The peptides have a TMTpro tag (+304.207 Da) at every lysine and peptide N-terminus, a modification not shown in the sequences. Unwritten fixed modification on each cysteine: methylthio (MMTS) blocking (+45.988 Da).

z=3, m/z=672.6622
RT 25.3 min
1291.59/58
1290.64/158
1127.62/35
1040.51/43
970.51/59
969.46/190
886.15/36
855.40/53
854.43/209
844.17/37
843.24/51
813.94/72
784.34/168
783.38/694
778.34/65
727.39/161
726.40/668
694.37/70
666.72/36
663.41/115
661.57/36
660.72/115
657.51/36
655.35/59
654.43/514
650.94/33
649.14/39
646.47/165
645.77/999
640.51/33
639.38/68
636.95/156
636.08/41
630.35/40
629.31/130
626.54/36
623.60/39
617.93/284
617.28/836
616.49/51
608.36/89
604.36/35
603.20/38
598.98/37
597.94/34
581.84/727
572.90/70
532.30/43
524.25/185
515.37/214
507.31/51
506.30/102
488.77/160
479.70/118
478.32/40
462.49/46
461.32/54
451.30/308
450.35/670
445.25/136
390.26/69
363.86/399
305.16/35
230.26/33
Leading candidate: HSSTGDSADAGPPAAGSAR
Posterior probability: 0.99
Modified residues: only the fixed ones
Elemental formula: C75[13C]7H131N25[15N]2O32
Monoisotopic mass: 2014.9629 Da
Precursor error: +0.9 ppm
Backbone bonds with an ion: 11 of 18
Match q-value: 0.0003
Protein match: Capping protein-inhibiting regulator of actin dynamics (CRACD, Q6ZU35)
Residues: 872-890
Taxon: Homo sapiens
Precursor neutral mass: 2014.965 Da
Residues whose order the peaks leave open: H1-D6, G16-S17, A18-R19
Fragment matches: 645.77 -> b(11)(2+); 617.28 -> b(10)(2+); 581.84 -> b(9)(2+); 783.38 -> y(9); 726.40 -> y(8); 363.86 -> y(8)(2+); 515.37 -> b(8)-18(2+) or y(6)-17; 854.43 -> y(10); 969.46 -> y(11); 524.25 -> b(8)(2+); 784.34 -> y(9) isotope; 727.39 -> y(8) isotope; 488.77 -> b(7)(2+); 1290.64 -> b(11); 636.95 -> b(11)-18(2+); 445.25 -> b(6)(2+); 629.31 -> y(7); 479.70 -> b(7)-18(2+); 608.36 -> b(10)-18(2+); 813.94 -> b(15)(2+); 572.90 -> b(9)-18(2+); 694.37 -> b(12)(2+); 390.26 -> y(4); 778.34 -> b(14)(2+); 970.51 -> y(11) isotope; 1291.59 -> b(11) isotope; 461.32 -> y(5); 855.40 -> y(10) isotope; 1040.51 -> y(12); 532.30 -> y(6); 630.35 -> y(7) isotope; 886.15 -> b(17)(2+); 1127.62 -> y(13)

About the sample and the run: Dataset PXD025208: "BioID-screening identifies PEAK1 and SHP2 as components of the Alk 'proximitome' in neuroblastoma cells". Sample: Homo sapiens. Experimental condition: strain: neuroblastoma cell line expressing inducible ALK-BirA*; material: cells; extract: streptavidin pull-down of biotinylated proteins. Proteins were subjected to digestion with trypsin. MS2 spectra: CID, acquired on Orbitrap Fusion Lumos. MS2 resolution: low (0.5 m/z tolerance).